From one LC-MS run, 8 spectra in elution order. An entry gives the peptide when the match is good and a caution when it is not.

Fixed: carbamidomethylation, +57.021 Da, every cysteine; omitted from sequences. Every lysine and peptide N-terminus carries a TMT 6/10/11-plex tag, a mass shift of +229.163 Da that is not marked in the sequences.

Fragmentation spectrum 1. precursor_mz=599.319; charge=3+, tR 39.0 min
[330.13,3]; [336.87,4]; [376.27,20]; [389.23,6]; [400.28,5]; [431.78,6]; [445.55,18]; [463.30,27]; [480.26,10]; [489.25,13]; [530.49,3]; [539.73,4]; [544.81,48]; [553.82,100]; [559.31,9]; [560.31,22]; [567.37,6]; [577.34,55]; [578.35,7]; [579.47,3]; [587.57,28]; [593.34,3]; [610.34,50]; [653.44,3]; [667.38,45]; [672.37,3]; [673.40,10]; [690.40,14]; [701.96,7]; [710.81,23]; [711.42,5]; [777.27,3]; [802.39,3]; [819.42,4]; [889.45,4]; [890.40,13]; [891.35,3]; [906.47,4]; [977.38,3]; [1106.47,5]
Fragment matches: y1 +K (376.27), y2 +S (463.30), y3 +N (577.34), y4 +L (690.40), y5 +E (819.42), y6 +S (906.47), b4 (777.27), b4(2+) (389.23), b5 +I (890.40), b6 +S (977.38), b6(2+) (489.25), b7 +E (1106.47), b7(2+) (553.82), b8(2+) +L (610.34), b9(2+) +N (667.38), b10(2+) +S (710.81), y3-H2O (559.31), y3-NH3 (560.31), y4-H2O (672.37), y4-NH3 (673.40), y5-NH3 (802.39), y6-NH3 (889.45), b6-H2O(2+) (480.26), b7-H2O(2+) (544.81), b10-H2O(2+) (701.96), b5(2+) or y6-NH3(2+) (445.55), parent-H2O(3+) (593.34), y3 13C (578.35), b5 13C (891.35)
Plausible peptides: {"HYSCISELNSK": "very strong"}
Modifications: only the fixed ones; Bonds covered: 7 of 10; Neutral mass: 1794.935 Da

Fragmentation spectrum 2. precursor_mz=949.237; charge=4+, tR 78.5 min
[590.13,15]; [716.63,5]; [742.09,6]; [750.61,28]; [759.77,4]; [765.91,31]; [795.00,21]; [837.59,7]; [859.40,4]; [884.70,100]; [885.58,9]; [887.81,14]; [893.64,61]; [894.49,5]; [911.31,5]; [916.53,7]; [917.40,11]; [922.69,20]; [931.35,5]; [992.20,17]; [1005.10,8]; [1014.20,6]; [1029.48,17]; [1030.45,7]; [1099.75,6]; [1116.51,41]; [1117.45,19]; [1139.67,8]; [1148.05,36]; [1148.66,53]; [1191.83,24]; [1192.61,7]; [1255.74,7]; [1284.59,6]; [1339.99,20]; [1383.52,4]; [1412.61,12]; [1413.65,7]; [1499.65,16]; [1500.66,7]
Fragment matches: y6 (859.40), y11(2+) (716.63), y15(2+) (884.70), y17(2+) +SQ (992.20), y19(2+) +SQ (1099.75), y20(2+) +P (1148.05), y20(3+) (765.91), y21(2+) +S (1191.83), y21(3+) (795.00), y22(2+) +Q (1255.74), y22(3+) (837.59), y24(2+) +PA (1339.99), y24(3+) (893.64), y25(2+) +S (1383.52), y25(3+) (922.69), b7 (916.53), b8 +L (1029.48), b9 +S (1116.51), b11 +PA (1284.59), b12 +Q (1412.61), b13 +S (1499.65), b13(2+) (750.61), b18(2+) (1014.20), b18-H2O(2+) (1005.10), b8 13C (1030.45), b9 13C (1117.45), b12 13C (1413.65), b13 13C (1500.66)
Plausible peptides: {"DQPDGSSLSPAQSPSQSQPPAASSLREPGLESK": "strong"}
Modifications: only the fixed ones; Bonds covered: 11 of 32; Neutral mass: 3792.919 Da

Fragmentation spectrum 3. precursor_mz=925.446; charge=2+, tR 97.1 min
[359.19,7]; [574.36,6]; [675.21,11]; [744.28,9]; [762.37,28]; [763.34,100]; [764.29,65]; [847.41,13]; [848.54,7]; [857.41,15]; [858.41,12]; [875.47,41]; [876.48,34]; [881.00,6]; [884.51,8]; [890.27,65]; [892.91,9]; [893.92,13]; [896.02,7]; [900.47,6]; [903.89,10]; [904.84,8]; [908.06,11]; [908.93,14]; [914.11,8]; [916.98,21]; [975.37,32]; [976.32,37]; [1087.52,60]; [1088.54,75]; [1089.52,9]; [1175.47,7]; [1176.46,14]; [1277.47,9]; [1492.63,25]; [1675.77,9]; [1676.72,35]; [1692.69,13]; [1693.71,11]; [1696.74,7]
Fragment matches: y5 (763.34), y7 +PD (975.37), y8 +I (1088.54), y9 +S (1175.47), b1 +E (359.19), b3 +SQ (574.36), b4 +T (675.21), b5 +S (762.37), b6 +I (875.47), b8 +PD (1087.52), b12 (1675.77), b5-H2O (744.28), b6-H2O (857.41), a6 (847.41), y8 13C (1089.52)
Plausible peptides: {"ESQTSIPDYFYDR": "very strong"}
Modifications: only the fixed ones; Bonds covered: 7 of 12; Neutral mass: 1848.877 Da

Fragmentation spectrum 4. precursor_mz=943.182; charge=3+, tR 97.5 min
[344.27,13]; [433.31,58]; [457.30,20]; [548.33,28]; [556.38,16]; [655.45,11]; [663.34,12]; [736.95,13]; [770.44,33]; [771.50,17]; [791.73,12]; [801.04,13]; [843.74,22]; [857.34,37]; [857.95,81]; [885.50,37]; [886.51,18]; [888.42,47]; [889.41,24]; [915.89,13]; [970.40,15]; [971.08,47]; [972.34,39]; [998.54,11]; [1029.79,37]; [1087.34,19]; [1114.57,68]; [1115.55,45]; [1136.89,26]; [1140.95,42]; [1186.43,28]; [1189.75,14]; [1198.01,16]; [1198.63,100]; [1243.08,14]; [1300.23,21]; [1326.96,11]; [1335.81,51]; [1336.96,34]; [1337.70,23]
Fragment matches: y2 +GK (433.31), y3 +D (548.33), y4 +D (663.34), y6 +PQ (888.42), y8 +PE (1114.57), y12(2+) (915.89), y13(2+) +I (972.34), y14(2+) +D (1029.79), y15(2+) +D (1087.34), y16(2+) +V (1136.89), y17(2+) +V (1186.43), y18(2+) +I (1243.08), b1 +N (344.27), b2 +I (457.30), b3 +V (556.38), b4 +V (655.45), b5 +D (770.44), b6 +D (885.50), b7 +I (998.54), b11(2+) (857.95), b13(2+) +PE (970.40), b16(2+) +PQD (1140.95), b17(2+) +D (1198.01), b5 13C (771.50), b6 13C (886.51), y6 13C (889.41), y8 13C (1115.55)
Plausible peptides: {"NIVVDDITEQKPEPQDDGK": "very strong"}
Modifications: only the fixed ones; Bonds covered: 12 of 18; Neutral mass: 2826.524 Da

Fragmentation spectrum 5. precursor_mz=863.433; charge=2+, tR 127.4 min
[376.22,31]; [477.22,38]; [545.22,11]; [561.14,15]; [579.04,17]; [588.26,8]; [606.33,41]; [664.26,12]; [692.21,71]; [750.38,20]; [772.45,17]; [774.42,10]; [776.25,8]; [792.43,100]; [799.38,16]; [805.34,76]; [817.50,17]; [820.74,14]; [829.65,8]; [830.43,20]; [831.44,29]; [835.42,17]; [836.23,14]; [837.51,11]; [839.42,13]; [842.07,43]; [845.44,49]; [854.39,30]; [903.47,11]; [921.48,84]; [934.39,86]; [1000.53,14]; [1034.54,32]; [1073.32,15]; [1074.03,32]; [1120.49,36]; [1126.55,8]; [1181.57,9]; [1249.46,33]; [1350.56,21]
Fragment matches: y10 (1120.49), y10(2+) (561.14), b4 (606.33), a6 (837.51), parent-H2O(2+) (854.39)
Plausible peptides: {"FTGAVCWSGPASTR": "weak"}
Neutral mass: 1724.851 Da

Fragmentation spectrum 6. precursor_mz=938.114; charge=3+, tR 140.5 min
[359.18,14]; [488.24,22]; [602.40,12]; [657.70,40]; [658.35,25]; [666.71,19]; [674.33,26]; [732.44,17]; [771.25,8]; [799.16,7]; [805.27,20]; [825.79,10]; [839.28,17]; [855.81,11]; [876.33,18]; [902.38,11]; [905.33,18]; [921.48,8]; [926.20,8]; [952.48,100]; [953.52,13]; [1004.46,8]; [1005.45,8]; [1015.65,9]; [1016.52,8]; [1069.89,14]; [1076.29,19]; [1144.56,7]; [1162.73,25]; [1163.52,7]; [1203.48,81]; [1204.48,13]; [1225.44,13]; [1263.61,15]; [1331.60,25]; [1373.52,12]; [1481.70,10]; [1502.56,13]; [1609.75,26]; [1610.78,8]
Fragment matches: y6 (674.33), y7 +M (805.27), y8 +A (876.33), y9 +E (1005.45), y11 +PT (1203.48), y11(2+) (602.40), y12 +Q (1331.60), y12(2+) (666.71), y15(2+) +TSM (825.79), b5 (839.28), b6 +L (952.48), b9 +PLT (1263.61), b11 +SM (1481.70), b12 +Q (1609.75), b16(2+) (1004.46), b17(2+) +M (1069.89), b4-H2O (658.35), b8-H2O (1144.56), y3 or b1 (359.18), y4 or b2 (488.24), y12-H2O(2+) or y12-NH3(2+) (657.70), b6 13C (953.52), y11 13C (1204.48), b12 13C (1610.78)
Plausible peptides: {"EESTYLPLTSMQPTEAMGEEPSR": "very strong"}
Modifications: only the fixed ones; Bonds covered: 10 of 22; Neutral mass: 2811.320 Da

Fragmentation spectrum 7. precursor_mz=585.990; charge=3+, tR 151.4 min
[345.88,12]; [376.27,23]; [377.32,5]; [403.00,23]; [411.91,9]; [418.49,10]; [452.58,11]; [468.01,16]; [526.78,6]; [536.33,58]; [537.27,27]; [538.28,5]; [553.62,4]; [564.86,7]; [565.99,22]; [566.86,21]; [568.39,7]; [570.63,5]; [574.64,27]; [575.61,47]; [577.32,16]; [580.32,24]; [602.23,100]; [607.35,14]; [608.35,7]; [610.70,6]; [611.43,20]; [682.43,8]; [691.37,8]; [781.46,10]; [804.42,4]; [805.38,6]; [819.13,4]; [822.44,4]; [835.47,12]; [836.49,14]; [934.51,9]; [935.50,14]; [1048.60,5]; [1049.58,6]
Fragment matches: y1 +K (376.27), y2 +C (536.33), y3 +A (607.35), y5 +NT (822.44), y5(2+) (411.91), b5 (835.47), b5(2+) (418.49), b6 +V (934.51), b6(2+) (468.01), b7 +N (1048.60), b8(2+) +T (575.61), y5-H2O (804.42), y5-NH3 (805.38), b9-H2O(2+) (602.23), a3 (577.32), parent-H2O(3+) (580.32), y1 13C (377.32), y2 13C (537.27), y3 13C (608.35)
Plausible peptides: {"VFEMVVNTACK": "very strong"}
Modifications: only the fixed ones; Bonds covered: 6 of 10; Neutral mass: 1754.948 Da

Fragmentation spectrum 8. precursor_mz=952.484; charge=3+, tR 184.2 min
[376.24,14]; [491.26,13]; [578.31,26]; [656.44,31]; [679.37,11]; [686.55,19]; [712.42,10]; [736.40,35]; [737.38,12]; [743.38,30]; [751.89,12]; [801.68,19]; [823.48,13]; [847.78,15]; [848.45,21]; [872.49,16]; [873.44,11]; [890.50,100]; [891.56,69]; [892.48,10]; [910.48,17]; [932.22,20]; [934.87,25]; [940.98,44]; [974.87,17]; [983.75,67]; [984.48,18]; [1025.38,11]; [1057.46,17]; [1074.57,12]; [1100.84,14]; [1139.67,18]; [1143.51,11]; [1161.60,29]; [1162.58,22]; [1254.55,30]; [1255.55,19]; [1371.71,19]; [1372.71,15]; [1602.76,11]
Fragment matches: y1 +K (376.24), y2 +D (491.26), y3 +S (578.31), y4 +T (679.37), y5 +G (736.40), y6 +S (823.48), y7 +S (910.48), y8 +D (1025.38), y10 +DN (1254.55), y14(2+) (847.78), y16(2+) +SS (934.87), y17(2+) +P (983.75), y18(2+) +F (1057.46), y19(2+) +S (1100.84), b4 (656.44), b6 +SF (890.50), b8 +PS (1074.57), b9 +S (1161.60), b11 +PI (1371.71), b11(2+) (686.55), b12(2+) +M (751.89), b13(2+) +V (801.68), b6-H2O (872.49), b9-H2O (1143.51), b20(2+) or y9 (1139.67), y5 13C (737.38), b6-H2O 13C (873.44), b9 13C (1162.58), y10 13C (1255.55), b11 13C (1372.71)
Plausible peptides: {"VDLVSFPSSPIMVDNDSSGTSDK": "very strong"}
Modifications: only the fixed ones; Bonds covered: 17 of 22; Neutral mass: 2854.430 Da

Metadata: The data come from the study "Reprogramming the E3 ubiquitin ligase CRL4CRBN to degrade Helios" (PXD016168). The sample was prepared from Homo sapiens. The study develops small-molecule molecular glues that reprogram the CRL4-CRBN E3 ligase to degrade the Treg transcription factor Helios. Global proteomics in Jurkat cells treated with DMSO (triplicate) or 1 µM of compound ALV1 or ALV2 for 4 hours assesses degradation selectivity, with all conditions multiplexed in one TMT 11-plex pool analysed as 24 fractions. Sample conditions: run type: fraction series; strain: Jurkat; material: cells; health: T-cell acute lymphoblastic leukemia cell line; time: 4 hours; tmt channels: vehicle (DMSO) x3, ALV1 1 µM, ALV2 1 µM; fraction: 1. Protein cleavage by trypsin. Mass spectrometer Orbitrap Fusion Lumos, fragmentation CID. Fragment m/z values are accurate only to about 0.5.